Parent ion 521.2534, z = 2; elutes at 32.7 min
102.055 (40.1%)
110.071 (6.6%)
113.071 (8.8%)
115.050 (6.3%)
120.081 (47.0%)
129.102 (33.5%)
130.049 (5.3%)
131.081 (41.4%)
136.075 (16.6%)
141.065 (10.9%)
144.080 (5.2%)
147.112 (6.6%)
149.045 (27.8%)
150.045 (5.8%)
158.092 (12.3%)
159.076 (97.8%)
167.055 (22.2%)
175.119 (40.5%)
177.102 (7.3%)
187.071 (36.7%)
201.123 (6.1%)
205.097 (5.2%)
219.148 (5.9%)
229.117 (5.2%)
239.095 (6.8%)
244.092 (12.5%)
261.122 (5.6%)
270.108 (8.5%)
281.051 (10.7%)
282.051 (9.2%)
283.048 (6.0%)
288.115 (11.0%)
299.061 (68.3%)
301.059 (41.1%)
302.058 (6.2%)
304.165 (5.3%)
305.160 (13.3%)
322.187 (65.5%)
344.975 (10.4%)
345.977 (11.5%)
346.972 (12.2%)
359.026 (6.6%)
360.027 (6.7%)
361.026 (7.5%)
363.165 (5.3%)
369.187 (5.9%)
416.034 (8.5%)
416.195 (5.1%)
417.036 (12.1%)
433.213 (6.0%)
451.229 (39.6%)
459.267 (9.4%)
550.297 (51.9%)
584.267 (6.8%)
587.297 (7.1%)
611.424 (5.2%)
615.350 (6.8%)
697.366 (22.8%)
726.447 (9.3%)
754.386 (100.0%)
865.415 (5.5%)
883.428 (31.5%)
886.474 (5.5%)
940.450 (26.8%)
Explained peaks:
175.119: y1
322.187: y2
451.229: y3
550.297: y4
697.366: y5
754.386: y6
883.428: y7
940.450: y8
159.076: b2
288.115: b3
158.092: y1-NH3
305.160: y2-NH3
369.187: y6-NH3++
865.415: y7-H2O
141.065: b2-H2O
270.108: b3-H2O
131.081: a2
177.102: int GF-CO
187.071: int GE
201.123: int VE-CO
205.097: int GF
229.117: int VE
244.092: int GEG
304.165: int GFV
102.055: imm. E
120.081: imm. F
Proposed sequence: TGEGFVEFR - secure
Mass error: -0.4 ppm
Share of listed intensity explained: 63%
Observed mass: 1040.492 Da
Order taken from the database: none

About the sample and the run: The sample was obtained from Homo sapiens. Conditions of this sample: run type: fraction series; strain: HCCLM3; material: cells; health: hepatocellular carcinoma; method: Q Exactive, data-dependent LC-MS/MS. Note that fragmentation was by HCD.